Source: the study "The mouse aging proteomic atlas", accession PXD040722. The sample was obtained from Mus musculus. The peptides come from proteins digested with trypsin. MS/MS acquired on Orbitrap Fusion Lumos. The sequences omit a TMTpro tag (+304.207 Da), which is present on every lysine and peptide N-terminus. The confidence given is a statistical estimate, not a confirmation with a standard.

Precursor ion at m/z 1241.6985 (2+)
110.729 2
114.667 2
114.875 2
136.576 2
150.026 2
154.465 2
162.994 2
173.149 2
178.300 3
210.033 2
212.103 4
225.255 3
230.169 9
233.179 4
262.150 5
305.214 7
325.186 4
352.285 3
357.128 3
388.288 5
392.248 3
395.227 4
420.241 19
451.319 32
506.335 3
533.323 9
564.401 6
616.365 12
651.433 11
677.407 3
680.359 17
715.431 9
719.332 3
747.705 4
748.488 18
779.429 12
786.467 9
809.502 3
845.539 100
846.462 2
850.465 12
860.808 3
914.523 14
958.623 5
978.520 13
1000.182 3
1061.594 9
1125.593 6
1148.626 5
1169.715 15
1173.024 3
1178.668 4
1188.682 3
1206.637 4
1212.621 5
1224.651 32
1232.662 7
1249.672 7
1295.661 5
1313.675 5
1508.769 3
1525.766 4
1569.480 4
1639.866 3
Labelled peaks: y1 = 451.32, y2 = 564.40, y3 = 651.43, y4 = 748.49, y5 = 845.54, y6 = 958.62, y8 = 1169.72, b1 = 420.24, b2 = 533.32, b3 = 680.36, b4 = 779.43, b5 = 850.47, b6 = 978.52, b7 = 1125.59, b8 = 1212.62, b9 = 1313.68, b3-CH4SO = 616.37, b4-CH4SO = 715.43, b5-CH4SO = 786.47, b6-CH4SO = 914.52, b7-CH4SO = 1061.59, b8-CH4SO = 1148.63, b9-CH4SO = 1249.67, b9-H2O = 1295.66, a1 = 392.25, int(PN) = 212.10, int(PNL) = 325.19, int(LPPS) = 395.23, intact tag = 305.21
Suggested sequence: DLM(ox)VAQFSTPNLPPSLK
Reliability: 99%
Next best: none
Modifications: oxidation on M3 | Elemental formula: C100[13C]14H186N22[15N]4O32S | Calculated monoisotopic mass: 2481.3798 Da | Matched intensity: 72% | Bonds covered: 15 of 16 | From protein: Acylamino-acid-releasing enzyme (Apeh, Q8R146) | Measured neutral mass: 2481.382 Da